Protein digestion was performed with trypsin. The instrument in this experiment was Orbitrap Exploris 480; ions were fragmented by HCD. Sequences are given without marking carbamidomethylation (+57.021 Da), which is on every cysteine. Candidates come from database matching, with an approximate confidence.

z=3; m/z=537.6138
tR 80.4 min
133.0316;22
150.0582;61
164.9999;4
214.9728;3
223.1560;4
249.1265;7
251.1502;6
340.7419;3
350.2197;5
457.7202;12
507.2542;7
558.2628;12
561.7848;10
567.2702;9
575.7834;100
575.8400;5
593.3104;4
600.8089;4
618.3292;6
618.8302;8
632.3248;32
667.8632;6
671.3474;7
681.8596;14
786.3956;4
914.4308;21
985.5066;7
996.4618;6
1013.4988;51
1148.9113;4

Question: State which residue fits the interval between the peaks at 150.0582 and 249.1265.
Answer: Gap 99.0683: valine (V), residue mass 99.0684.

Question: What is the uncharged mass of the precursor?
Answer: Take the m/z, subtract 1.00728, multiply what remains by 3, and you get 1609.820 Da.

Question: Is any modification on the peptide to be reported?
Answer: No modification to report.

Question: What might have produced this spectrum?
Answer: NERSALNEVHLVVM
Confidence in the match: 0.99
Lower-ranked matches: n/a

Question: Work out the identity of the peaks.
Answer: [(150.0582, "y1"), (249.1265, "y2"), (558.2628, "b5"), (671.3474, "b6"), (914.4308, "b8"), (457.7202, "b8++"), (1013.4988, "b9"), (507.2542, "b9++"), (575.7834, "b10++"), (632.3248, "b11++"), (681.8596, "b12++"), (567.2702, "b10-NH3++"), (985.5066, "a9"), (223.1560, "internal HL-CO"), (251.1502, "internal HL"), (350.2197, "internal VHL")]

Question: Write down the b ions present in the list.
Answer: b5, b6, b8, b9, b10, b11 and b12.

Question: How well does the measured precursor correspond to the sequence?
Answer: Theoretical m/z 537.6155; mass error -3.1 ppm.

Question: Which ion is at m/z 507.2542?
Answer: It is b9++ at m/z 507.2542: the first 9 residues (NERSALNEV), charge 2+.